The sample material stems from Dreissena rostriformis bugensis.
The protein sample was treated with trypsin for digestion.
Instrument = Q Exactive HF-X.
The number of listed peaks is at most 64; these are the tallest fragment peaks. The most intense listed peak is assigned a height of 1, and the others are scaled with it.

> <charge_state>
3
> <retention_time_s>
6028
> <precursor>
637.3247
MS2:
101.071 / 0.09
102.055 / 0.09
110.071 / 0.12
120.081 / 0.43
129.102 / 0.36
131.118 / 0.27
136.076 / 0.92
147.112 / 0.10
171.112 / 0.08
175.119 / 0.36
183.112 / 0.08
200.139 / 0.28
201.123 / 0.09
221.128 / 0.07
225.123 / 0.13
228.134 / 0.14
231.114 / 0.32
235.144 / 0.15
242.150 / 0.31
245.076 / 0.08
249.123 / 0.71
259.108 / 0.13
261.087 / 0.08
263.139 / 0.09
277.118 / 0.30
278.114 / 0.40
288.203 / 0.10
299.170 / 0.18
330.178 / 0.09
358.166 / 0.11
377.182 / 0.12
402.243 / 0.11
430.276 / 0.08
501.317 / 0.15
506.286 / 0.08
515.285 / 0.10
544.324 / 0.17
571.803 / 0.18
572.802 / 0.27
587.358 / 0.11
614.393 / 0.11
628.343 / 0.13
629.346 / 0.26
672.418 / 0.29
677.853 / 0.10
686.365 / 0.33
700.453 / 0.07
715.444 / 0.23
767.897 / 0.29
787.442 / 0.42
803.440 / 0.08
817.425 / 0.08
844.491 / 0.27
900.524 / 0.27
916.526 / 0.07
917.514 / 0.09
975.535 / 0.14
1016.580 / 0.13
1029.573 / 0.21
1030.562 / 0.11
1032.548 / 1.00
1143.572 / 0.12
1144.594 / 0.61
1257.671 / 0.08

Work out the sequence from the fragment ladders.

The precursor ion at m/z 637.3247 carries charge 3+, so its neutral mass is 1908.952 Da.

y ladder (C-terminus first), start = water + proton (19.018):
y1 175.119: +156.101 = R
y2 288.203: +113.084 = L/I
y4 430.276: +142.073 = a mass that would fit A + A
y5 544.324: +114.048 = N
y6 672.418: +128.094 = K
y7 787.442: +115.024 = D
y8 900.524: +113.082 = L/I
y9 1029.573: +129.049 = E
y10 1144.594: +115.021 = D
y11 1257.671: +113.077 = L/I
How far from the last y ion to MH+? 652.29 = a gap, not read here

Together the steps give {652.29}LDELDKN{142.073}LR, with each open stretch written as its mass. L = Leu or Ile.

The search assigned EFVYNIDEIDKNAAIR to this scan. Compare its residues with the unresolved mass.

Gap 652.29 -> EFVYN (652.286)
Gap 142.073 -> AA (142.074)
Peptide mass: 1908.958 Da (calculated).

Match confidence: firm, 99%
Fragment assignments: a1+ 102.055, Imm-F 120.081, Imm-Y 136.076, y1+ 175.119, NI-CO internal 200.139, NI internal 228.134, VY-CO internal 235.144, DE internal 245.076, a2+ 249.123, b2-H2O+ 259.108, VY internal 263.139, b2+ 277.118, YN internal 278.114, y2+ 288.203, VYN internal 377.182, y4+ 430.276, y9-H2O++ 506.286, y9++ 515.285, y5+ 544.324, y10++ 572.802, y11++ 629.346, y6+ 672.418, y12-NH3++ 677.853, y12++ 686.365, y13++ 767.897, y7+ 787.442, y14++ 817.425, y8+ 900.524, y9+ 1029.573, y10+ 1144.594, y11+ 1257.671